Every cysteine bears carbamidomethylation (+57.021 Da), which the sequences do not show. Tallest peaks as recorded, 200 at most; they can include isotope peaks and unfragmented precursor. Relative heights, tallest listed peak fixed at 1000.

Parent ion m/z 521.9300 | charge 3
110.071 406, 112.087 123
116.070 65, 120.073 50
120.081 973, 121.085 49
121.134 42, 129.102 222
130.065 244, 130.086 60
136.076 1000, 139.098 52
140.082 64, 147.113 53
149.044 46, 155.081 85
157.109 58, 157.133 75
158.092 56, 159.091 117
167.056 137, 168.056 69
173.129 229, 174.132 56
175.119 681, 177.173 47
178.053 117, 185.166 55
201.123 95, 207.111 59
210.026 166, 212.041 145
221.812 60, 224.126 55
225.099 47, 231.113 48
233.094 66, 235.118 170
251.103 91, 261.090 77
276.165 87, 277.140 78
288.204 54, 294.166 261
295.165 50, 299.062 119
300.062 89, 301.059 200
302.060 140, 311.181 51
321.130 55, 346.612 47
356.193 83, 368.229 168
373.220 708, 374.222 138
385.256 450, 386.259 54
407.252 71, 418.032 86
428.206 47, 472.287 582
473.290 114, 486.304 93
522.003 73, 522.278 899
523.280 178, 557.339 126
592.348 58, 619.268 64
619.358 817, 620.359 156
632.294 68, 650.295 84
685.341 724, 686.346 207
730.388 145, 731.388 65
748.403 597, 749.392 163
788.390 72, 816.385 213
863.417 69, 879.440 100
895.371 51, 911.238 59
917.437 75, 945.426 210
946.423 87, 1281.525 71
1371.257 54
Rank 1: RHIDYMEFSPLR, 99%
Share of listed intensity explained: 56%
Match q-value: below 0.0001
Taxon: Leishmania tarentolae
Order not shown by the fragments: R1-H2, D4-Y5
Annotation:
- 136.076: Imm-Y
- 120.081: Imm-F
- 619.358: y(5)
- 685.341: b(5)
- 175.119: y(1)
- 748.403: y(6)
- 472.287: y(4)
- 385.256: y(3)
- 110.071: Imm-H
- 294.166: b(2)
- 816.385: b(6)
- 945.426: b(7)
- 686.346: b(5) isotope
- 368.229: y(3)-NH3
- 620.359: y(5) isotope
- 730.388: y(6)-H2O
- 112.087: Imm-R-NH3
- 473.290: y(4) isotope
- 879.440: y(7)
- 946.423: b(7) isotope
- 277.140: b(2)-NH3
- 261.090: int(ME)
- 917.437: a(7)
- 788.390: a(6)
- 407.252: b(3)
- 233.094: int(ME-CO)
- 731.388: y(6)-H2O isotope
- 157.109: y(1)-H2O
- 158.092: y(1)-NH3
- 386.259: y(3) isotope
- 288.204: y(2)
- 121.085: Imm-F isotope

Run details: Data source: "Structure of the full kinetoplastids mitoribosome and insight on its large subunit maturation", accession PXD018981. Organisms in this study: Leishmania tarentolae and Trypanosoma cruzi cruzi. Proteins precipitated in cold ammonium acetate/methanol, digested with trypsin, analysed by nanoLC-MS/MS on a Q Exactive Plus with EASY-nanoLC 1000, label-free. Enzyme: trypsin. Frag. method: HCD.